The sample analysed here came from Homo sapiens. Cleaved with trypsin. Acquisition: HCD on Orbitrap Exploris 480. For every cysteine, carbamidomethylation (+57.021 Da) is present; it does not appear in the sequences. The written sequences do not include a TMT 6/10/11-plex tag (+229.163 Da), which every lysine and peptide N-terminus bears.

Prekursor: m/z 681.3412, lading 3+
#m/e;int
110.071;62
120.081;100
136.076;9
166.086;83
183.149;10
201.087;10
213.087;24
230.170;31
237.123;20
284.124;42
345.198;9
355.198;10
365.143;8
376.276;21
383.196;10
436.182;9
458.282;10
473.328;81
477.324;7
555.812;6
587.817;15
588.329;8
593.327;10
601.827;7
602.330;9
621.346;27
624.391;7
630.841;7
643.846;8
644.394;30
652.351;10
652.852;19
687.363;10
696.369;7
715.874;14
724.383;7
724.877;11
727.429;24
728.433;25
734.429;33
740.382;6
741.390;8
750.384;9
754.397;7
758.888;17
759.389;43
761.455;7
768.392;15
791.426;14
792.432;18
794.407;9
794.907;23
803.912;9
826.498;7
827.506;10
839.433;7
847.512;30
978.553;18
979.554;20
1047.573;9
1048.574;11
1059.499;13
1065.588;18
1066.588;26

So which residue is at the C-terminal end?
F = phenylalanine.

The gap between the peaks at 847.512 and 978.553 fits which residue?
The step is 131.041; methionine (M) has residue mass 131.040 and matches it.

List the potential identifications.
DLYILMSHTSGSAAEAF
Match confidence: secure, 99%

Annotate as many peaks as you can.
ion	m/z
imm F	120.08
y1	166.09
imm H	110.07
b4	734.43
whole tag	230.17
b5	847.51
b3	621.35
y2	237.12
b6 13C	979.55
b7	1065.59
b6	978.55
b12-H2O++	758.89
b7-H2O 13C	1048.57
b2	458.28
b9++	652.35
b13-H2O++	794.41
b8++ 13C	602.33
b7-H2O	1047.57
b1	345.20
imm Y	136.08
b11++	724.38
b8++	601.83

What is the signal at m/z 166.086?
Peak m/z 166.086 -> y1: the last residue (F), charge 1+.